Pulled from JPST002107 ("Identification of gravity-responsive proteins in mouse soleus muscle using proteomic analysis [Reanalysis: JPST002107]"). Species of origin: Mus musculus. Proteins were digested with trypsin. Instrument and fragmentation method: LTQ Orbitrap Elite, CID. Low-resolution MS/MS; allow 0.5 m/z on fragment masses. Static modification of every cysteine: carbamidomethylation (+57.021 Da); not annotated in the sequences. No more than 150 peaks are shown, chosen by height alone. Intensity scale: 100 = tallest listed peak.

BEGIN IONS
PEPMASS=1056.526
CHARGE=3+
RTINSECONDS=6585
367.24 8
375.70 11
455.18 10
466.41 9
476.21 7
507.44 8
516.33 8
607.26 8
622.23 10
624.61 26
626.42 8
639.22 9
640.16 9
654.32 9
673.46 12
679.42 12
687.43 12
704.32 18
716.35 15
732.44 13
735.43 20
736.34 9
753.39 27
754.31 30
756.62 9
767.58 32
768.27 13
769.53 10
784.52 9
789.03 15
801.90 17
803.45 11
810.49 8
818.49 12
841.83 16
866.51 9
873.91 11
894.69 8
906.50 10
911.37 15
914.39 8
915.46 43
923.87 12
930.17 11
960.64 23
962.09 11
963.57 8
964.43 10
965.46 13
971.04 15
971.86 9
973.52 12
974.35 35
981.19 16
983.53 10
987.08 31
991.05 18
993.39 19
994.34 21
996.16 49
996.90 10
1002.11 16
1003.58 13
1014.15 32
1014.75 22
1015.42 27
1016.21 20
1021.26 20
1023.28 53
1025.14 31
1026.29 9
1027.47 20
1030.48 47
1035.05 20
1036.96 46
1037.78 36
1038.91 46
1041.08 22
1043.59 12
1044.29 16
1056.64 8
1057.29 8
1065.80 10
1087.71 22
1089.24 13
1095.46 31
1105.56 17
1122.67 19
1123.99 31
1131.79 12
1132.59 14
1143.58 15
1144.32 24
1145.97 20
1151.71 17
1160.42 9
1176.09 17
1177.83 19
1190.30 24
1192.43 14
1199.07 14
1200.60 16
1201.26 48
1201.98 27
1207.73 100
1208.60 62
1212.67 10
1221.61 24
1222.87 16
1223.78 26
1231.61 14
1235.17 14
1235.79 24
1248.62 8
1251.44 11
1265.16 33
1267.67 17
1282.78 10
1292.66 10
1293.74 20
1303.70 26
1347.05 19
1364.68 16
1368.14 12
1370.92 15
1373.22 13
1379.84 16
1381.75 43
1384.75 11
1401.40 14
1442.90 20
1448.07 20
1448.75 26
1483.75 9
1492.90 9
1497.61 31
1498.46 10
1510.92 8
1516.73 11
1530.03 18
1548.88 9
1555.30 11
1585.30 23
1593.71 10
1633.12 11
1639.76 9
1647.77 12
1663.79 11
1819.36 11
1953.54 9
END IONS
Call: THTQDAVPLTLGQEFSGYVQQVQYAMVR isolated at M+1, 55% or THTQDAVPLTLGQ[Deamidated]EFSGYVQQVQYAMVR, 15% or anything else, 30%
A deamidated peptide is hard to tell from a heavier isotope of the unmodified one.
Measured neutral mass: 3166.556 Da (M+1 peak)
Ion assignments (first sequence): 476.21 y4; 626.42 a6; 639.22 y5; 654.32 b6; 753.39 b7; 767.58 y6; 866.51 y7; 963.57 b9; 973.52 b18²⁺; 994.34 y8; 1014.15 b19-H2O²⁺; 1023.28 b19²⁺; 1105.56 y9-NH3; 1122.67 y9; 1200.60 b22²⁺; 1207.73 y21²⁺; 1221.61 y10; 1292.66 y23²⁺; 1381.75 b25²⁺; 1384.75 y11